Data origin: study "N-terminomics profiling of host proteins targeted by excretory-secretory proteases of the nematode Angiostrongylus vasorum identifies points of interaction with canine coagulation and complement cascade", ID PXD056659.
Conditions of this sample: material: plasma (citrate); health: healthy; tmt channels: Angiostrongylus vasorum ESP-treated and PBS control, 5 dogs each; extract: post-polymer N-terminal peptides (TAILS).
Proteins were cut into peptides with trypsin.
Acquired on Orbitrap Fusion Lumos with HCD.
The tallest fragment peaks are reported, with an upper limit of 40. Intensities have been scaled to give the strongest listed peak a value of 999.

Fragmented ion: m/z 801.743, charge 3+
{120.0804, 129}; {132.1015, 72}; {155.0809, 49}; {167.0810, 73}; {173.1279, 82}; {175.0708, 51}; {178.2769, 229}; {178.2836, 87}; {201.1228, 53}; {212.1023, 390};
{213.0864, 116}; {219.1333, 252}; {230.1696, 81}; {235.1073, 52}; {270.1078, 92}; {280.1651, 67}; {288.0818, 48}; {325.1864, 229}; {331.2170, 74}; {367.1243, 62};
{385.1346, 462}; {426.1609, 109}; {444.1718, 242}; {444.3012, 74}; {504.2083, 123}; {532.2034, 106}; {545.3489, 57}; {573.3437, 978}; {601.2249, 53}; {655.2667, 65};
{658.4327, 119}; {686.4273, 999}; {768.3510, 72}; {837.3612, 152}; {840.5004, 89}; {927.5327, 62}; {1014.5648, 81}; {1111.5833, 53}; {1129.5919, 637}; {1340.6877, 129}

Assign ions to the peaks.
F immonium	120.0804
y1	132.1015
internal PG	155.0809
internal SS	175.0708
y2-H2O	201.1228
internal PN	212.1023
internal DP	213.0864
y2	219.1333
intact tag	230.1696
internal FS	235.1073
internal PDG	270.1078
internal DGD	288.0818
internal PNI	325.1864
b1	331.2170
internal PDGD	385.1346
internal PGSSD	444.1718
b2	444.3012
internal PDGDF	532.2034
a3	545.3489
b3	573.3437
a4	658.4327
b4	686.4273
y8	837.3612
b6	840.5004
b7	927.5327
b8	1014.5648
b9-H2O	1111.5833
b9	1129.5919
b11	1340.6877

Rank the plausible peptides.
(+229.16)-TLEIPGSSDPNIIPDGDFSSL [confident, 99%]

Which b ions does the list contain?
b1, b2, b3, b4, b6, b7, b8, b9 and b11.

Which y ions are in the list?
y1, y2 and y8.